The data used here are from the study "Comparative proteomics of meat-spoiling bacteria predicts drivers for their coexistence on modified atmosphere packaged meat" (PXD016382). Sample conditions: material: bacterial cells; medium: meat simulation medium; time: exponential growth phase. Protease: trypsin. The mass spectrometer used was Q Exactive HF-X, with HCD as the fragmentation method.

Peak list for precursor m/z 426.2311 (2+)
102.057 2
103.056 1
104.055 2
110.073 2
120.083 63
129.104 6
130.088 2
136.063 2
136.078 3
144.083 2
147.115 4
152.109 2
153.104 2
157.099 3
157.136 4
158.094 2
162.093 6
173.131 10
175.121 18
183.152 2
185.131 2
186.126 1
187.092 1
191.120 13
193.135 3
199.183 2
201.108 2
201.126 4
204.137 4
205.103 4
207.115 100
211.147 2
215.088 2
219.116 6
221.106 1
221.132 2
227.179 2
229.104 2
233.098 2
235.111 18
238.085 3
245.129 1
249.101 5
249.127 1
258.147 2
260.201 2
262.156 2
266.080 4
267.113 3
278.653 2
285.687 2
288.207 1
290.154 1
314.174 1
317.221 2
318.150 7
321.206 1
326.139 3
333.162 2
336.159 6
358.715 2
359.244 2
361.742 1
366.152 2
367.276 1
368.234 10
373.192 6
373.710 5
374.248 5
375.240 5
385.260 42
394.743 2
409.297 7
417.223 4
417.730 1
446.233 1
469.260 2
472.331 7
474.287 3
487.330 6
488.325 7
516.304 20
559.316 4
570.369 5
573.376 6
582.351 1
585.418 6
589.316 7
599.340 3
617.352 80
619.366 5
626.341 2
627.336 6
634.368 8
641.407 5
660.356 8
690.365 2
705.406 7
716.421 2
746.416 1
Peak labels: 175.121 (y1 +R); 288.207 (y2 +L); 385.260 (y3 +P); 516.304 (y4 +M); 617.352 (y5 +T); 235.111 (b2 +SF); 336.159 (b3 +T); 158.094 (y1-NH3); 368.234 (y3-NH3); 599.340 (y5-H2O); 746.416 (y6-H2O); 373.710 (y6-H2O^2); 318.150 (b3-H2O); 207.115 (a2); 417.223 (parent-H2O^2); 183.152 (internal-PL-CO); 201.108 (internal-MP-CO); 205.103 (internal-TM-CO); 211.147 (internal-PL); 215.088 (internal-TM-H2O); 221.132 (internal-FT-CO); 229.104 (internal-MP); 233.098 (internal-TM); 249.127 (internal-FT); 104.055 (imm M); 120.083 (imm F)
Leading candidate: SFTMPLR (confidence 99%)
Mods: none; Precursor error: +12.4 ppm; Intensity explained: 60%; Cleavages seen: 5 of 6
Likely also present: FAM[Oxidation]IGLGK [z=2] - 147.115 (y1); 204.137 (y2); 219.116 (b2); 317.221 (y3); 366.152 (b3); 487.330 (y5); 634.368 (y6); 705.406 (y7)